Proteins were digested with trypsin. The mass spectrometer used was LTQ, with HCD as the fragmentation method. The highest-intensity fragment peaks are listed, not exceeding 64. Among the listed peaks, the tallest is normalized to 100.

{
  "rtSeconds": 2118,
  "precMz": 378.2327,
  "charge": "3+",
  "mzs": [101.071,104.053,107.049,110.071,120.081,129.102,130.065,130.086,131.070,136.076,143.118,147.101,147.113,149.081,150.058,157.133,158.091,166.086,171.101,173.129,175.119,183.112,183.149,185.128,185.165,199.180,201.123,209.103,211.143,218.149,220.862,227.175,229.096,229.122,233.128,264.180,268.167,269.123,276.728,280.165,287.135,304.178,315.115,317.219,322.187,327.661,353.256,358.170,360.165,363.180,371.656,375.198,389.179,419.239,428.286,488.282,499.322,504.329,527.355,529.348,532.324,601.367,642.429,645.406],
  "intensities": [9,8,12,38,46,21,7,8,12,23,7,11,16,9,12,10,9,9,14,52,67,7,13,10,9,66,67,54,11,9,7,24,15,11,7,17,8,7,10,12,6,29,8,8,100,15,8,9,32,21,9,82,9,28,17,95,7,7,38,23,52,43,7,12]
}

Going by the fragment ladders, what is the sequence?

Given a precursor m/z of 378.2327 and a charge of 3+, the neutral mass equals 1131.676 Da.

y series from the C-terminal end, starting value H2O + H+ (19.018):
y1 175.119: +156.101 = R
y3 375.198: +200.079 = possibly A + E (order not shown)
y4 488.282: +113.084 = L/I
y5 601.367: +113.085 = L/I
Spacing between the final y ion and MH+: 531.32 = a gap of unknown composition

b ladder as read from the N-terminus, with a proton (1.007) as the base:
b2 209.103: +208.096 = possibly A + H (order not shown)
b3 322.187: +113.084 = L/I
b4 419.239: +97.052 = P
b5 532.324: +113.085 = L/I
b6 645.406: +113.082 = L/I

The steps fix [208.096]LPLLL[200.079]R, where a mass stands for residues that they leave open. L is written for L/I.

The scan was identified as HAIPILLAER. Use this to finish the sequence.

- HA: calculated 208.096, observed 208.096
- AE: calculated 200.080, observed 200.079
Calculated mass 1131.676 Da; observed 1131.676 Da.

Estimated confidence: 99%
Interpreted peaks: y1 = 175.119; y3 = 375.198; y4 = 488.282; y5 = 601.367; b2 = 209.103; b3 = 322.187; b4 = 419.239; b5 = 532.324; b6 = 645.406; y1-NH3 = 158.091; y2-NH3 = 287.135; y3-NH3 = 358.170; b3-H2O = 304.178; a5 = 504.329; int. AI-CO = 157.133; int. IP-CO = 183.149; int. AI = 185.128; int. IL-CO = 199.180; int. IP = 211.143; int. IL = 227.175; immonium H = 110.071